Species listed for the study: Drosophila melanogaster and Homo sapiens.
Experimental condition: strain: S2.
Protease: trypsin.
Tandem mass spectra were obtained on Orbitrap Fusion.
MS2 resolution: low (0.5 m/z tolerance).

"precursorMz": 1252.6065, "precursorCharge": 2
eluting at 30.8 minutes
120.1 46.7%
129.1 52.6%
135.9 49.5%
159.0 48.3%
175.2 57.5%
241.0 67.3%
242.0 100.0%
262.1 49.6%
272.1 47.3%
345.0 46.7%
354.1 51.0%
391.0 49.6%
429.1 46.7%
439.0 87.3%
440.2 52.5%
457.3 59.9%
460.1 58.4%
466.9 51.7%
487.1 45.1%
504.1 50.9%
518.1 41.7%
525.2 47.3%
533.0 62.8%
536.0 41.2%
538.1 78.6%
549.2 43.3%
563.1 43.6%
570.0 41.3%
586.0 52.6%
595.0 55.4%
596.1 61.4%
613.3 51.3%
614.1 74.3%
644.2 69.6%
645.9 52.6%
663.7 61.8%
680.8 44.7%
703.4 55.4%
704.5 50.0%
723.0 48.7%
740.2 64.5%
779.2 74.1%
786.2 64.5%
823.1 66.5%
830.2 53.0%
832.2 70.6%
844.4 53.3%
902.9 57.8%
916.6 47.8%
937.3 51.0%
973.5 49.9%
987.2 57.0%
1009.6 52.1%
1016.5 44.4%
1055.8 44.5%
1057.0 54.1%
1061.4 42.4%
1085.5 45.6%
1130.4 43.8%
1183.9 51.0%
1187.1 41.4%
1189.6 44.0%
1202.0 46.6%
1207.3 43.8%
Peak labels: [(242.0, "b2"), (262.1, "y2"), (391.0, "y3"), (504.1, "y4"), (644.2, "b6"), (703.4, "y6"), (832.2, "y7"), (1130.4, "y10")]
Leading candidate: IKSEADLEEIMDGLQEQALEDK
Confidence: highly likely
Monoisotopic mass: 2503.2000 Da; Intensity explained: 14%; Cleavages seen: 8 of 21; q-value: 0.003; Protein's organism: Drosophila melanogaster; Stretches of unproven order: I1-K2, S3-D6, L7-D12, G13-Q15, Q17-A18, D21-K22